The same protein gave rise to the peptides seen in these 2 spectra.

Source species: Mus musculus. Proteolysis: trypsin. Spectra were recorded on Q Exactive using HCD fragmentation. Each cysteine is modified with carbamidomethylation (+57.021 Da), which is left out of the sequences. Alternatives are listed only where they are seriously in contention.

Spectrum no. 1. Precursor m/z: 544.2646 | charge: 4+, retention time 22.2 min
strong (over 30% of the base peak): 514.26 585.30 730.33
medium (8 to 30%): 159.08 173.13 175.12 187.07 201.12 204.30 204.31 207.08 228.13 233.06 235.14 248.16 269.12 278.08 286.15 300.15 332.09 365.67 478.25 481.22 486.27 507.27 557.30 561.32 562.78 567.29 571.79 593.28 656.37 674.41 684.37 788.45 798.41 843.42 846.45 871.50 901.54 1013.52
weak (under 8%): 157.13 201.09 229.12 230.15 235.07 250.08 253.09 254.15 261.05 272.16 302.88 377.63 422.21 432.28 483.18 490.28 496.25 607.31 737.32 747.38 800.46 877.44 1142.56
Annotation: {"int(EG-CO)": 159.08, "int(EG)": 187.07, "int(EA)": 201.09, "int(VE-CO)": 201.12, "int(M[Dioxidation]A-CO)": 207.08, "int(VE)": 229.12, "y2-H2O": 230.15, "int(M[Dioxidation]A)": 235.07, "y2": 248.16, "int(NM[Dioxidation]-CO)": 250.08, "int(HD)": 253.09, "b2-NH3": 269.12, "int(NM[Dioxidation])": 278.08, "b2": 286.15, "int(VEA)": 300.15, "y6^2": 365.67, "y7^2": 422.21, "y4": 478.25, "b8^2": 481.22, "int(HDTE)": 483.18, "a4": 486.27, "b4-H2O": 496.25, "y9^2": 507.27, "b4": 514.26, "a5": 557.30, "y10-H2O^2": 562.78, "b5-H2O": 567.29, "y10^2": 571.79, "b5": 585.30, "y5": 593.28, "y11^2": 607.31, "a6": 656.37, "b6": 684.37, "y6": 730.33, "y13-NH3^2": 737.32, "b7": 798.41, "y7": 843.42, "y9": 1013.52, "y10": 1142.56}
Candidate: ERVEAVNM[Dioxidation]AEGIIHDTETK [strong]

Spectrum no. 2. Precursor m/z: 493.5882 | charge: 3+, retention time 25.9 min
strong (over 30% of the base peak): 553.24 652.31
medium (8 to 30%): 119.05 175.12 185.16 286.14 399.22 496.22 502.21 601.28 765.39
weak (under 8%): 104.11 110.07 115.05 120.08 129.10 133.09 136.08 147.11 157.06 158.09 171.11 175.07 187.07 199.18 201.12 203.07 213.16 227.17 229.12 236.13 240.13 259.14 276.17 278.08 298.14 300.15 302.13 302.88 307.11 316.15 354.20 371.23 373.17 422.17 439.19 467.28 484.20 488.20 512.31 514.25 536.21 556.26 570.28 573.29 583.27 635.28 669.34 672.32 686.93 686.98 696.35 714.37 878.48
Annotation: {"int(GG)": 115.05, "y1-NH3": 158.09, "int(IG)": 171.11, "a2": 175.07, "y1": 175.12, "int(VI-CO)": 185.16, "int(GE)": 187.07, "int(IL-CO)": 199.18, "int(DI-CO)": 201.12, "b2": 203.07, "int(VI)": 213.16, "int(IL)": 227.17, "int(DI)": 229.12, "y2-NH3": 259.14, "y2": 276.17, "int(GGM[Dioxidation])": 278.08, "int(DIG)": 286.14, "b3-H2O": 298.14, "int(IGE)": 300.15, "b3": 316.15, "b4": 373.17, "int(IGEV)": 399.22, "y3-NH3": 422.17, "y3": 439.19, "b5-H2O": 484.20, "y4": 496.22, "b5": 502.21, "y5-NH3": 536.21, "y5": 553.24, "a6": 573.29, "b6-H2O": 583.27, "b6": 601.28, "y6-NH3": 635.28, "y6": 652.31, "b7": 714.37, "y7": 765.39, "y8": 878.48}
Candidate: SDIGEVILVGGM[Dioxidation]TR [strong]

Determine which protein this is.
Stress-70 protein, mitochondrial (Hspa9, P38647).

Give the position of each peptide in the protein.
SDIGEVILVGGMTR (378-391), ERVEAVNMAEGIIHDTETK (577-595).

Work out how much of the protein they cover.
33 of 679 amino acid residues (5%).